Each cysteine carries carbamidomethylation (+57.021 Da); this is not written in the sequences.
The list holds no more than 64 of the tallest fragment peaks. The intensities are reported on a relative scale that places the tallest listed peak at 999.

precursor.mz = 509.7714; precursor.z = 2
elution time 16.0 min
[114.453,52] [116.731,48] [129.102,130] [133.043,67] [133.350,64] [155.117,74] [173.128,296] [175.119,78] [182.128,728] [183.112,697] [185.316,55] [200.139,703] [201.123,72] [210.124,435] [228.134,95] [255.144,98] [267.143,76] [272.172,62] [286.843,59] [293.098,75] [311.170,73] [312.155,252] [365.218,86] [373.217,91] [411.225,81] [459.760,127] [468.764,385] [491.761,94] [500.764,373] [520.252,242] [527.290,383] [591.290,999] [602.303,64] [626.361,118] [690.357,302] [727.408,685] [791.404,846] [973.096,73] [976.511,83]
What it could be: {"QVTVAM(+15.99)TPR": "confident, 99%"}
Explained intensity: 75% | Bond coverage: 7 of 8 | Protein match: Prothrombin (F2, P00734) | Protein positions: 190-198 | Species: Homo sapiens | Precursor neutral mass: 1017.528 Da
Ion assignments:
- 173.128: int VT-CO
- 175.119: y1
- 183.112: int VT-H2O
- 200.139: a2
- 201.123: int VT
- 210.124: b2-H2O
- 228.134: b2
- 255.144: y2-NH3
- 272.172: y2
- 311.170: b3-H2O
- 312.155: b3-NH3
- 373.217: y3
- 411.225: b4-NH3
- 500.764: p-H2O^2
- 520.252: y4
- 527.290: y5-CH4SO
- 591.290: y5
- 626.361: y6-CH4SO
- 690.357: y6
- 727.408: y7-CH4SO
- 791.404: y7

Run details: This sample is of Homo sapiens origin. Recorded for this sample: material: urine; clinical group: healthy; extract: protein fraction (ultrafiltration retentate, digested); fraction: fraction 6; method: LC-MS/MS, Q Exactive. Fragmentation technique: HCD.